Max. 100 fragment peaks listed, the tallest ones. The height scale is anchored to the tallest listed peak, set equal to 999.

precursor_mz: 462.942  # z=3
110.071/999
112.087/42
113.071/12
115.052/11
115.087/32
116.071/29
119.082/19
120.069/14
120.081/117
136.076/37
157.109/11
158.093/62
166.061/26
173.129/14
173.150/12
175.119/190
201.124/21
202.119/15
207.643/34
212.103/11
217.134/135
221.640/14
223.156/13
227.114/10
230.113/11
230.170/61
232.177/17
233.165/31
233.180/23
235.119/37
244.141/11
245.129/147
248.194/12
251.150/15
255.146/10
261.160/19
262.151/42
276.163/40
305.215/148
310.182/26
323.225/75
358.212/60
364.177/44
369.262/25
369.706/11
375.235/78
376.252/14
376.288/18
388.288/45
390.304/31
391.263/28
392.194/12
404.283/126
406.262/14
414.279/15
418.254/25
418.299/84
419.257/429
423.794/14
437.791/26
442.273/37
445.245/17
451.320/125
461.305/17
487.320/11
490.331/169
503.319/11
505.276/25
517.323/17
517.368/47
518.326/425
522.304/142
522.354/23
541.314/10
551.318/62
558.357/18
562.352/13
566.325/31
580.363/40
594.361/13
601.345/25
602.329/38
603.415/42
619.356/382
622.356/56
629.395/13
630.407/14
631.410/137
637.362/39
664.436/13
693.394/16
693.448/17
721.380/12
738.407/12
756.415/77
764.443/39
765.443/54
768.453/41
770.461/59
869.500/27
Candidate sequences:
1) (tmtpro)-NVIHPFLSR (prob. 99%)
Monoisotopic mass: 1385.8104 Da
Matched intensity: 69%
Bond coverage: 8 of 8
Protein match: Valine--tRNA ligase (VARS1, P26640)
Position in protein: 563-571
Measured neutral mass: 1385.804 Da
Matched peaks: imm H (110.071); imm R-17 (112.087); imm F (120.081); y1-18 (157.109); y1-17 (158.093); internal LS-28 (173.129); y1 (175.119); internal LS (201.124); internal PF-28 (217.134); internal IH-28 (223.156); internal FL-28 (233.165); internal HP (235.119); y2-18 (244.141); internal PF (245.129); internal IH (251.150); internal FL (261.160); y2 (262.151); whole tag (305.215); y5^2 (310.182); y3-17 (358.212); y6-18^2 (369.706); y3 (375.235); a1 (391.263); b1 (419.257); internal PFLS (445.245); a2 (490.331); y4-17 (505.276); b2 (518.326); y4 (522.304); y5-18 (601.345); y5-17 (602.329); a3 (603.415); y5 (619.356); b3 (631.410); y6-18 (738.407); y6 (756.415); y7 (869.500)

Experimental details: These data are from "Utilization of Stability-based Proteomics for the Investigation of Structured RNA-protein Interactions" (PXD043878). The sample was taken from Homo sapiens. Protease used: trypsin. Fragmentation was carried out by HCD, with Orbitrap Exploris 480 as the instrument.